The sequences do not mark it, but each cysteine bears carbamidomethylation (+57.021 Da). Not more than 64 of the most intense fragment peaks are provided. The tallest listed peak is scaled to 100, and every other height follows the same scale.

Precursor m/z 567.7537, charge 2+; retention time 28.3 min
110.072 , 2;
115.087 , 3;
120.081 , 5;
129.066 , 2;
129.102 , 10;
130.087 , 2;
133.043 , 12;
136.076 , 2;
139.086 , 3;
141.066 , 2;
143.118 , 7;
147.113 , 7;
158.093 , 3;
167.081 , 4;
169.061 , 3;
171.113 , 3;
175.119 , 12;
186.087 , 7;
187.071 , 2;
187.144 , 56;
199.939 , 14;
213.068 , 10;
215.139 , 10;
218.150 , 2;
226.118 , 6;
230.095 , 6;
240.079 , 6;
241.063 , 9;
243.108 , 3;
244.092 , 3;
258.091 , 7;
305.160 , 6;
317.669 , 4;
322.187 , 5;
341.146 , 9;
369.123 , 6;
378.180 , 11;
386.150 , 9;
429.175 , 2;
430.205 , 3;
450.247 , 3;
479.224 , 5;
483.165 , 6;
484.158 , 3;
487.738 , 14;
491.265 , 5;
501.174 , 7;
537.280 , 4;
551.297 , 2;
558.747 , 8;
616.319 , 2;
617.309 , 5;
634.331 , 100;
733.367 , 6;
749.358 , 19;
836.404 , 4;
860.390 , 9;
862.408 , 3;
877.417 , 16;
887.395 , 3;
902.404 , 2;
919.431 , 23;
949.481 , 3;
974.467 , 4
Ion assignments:
m/z 120.081: imm F
m/z 133.043: a1
m/z 158.093: y1-17
m/z 175.119: y1
m/z 226.118: internal PQ
m/z 230.095: a2
m/z 240.079: b2-18
m/z 244.092: internal QD
m/z 258.091: b2
m/z 305.160: y2-17
m/z 317.669: y5^2+
m/z 322.187: y2
m/z 341.146: internal PQD
m/z 369.123: b3-17
m/z 386.150: b3
m/z 430.205: y7-18^2+
m/z 450.247: y3
m/z 479.224: y8-17^2+
m/z 483.165: b4-18
m/z 487.738: y8^2+
m/z 501.174: b4
m/z 537.280: y4
m/z 558.747: prec-18^2+
m/z 616.319: y5-18
m/z 617.309: y5-17
m/z 634.331: y5
m/z 749.358: y6
m/z 860.390: y7-17
m/z 877.417: y7
m/z 974.467: y8
Call: CPQDPSQFR (confident, 99%)
Precursor mass error: +0.4 ppm; Matched intensity: 57%; Bond coverage: 8 of 8; Stretches of unproven order: none
Apparently also in the isolation window: TLGENQICAK (2+), giving y1 147.113, b2 215.139, y2 218.150, y3 378.180, y4 491.265, y6 733.367, y7 862.408, y8 919.431

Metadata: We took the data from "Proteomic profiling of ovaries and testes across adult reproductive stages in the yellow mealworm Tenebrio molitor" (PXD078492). Species of origin: Tenebrio molitor. Sample conditions: material: ovary; time: 1 days post-eclosion. Cleavage enzyme: trypsin. Fragmentation was carried out by HCD, with Q Exactive HF as the instrument.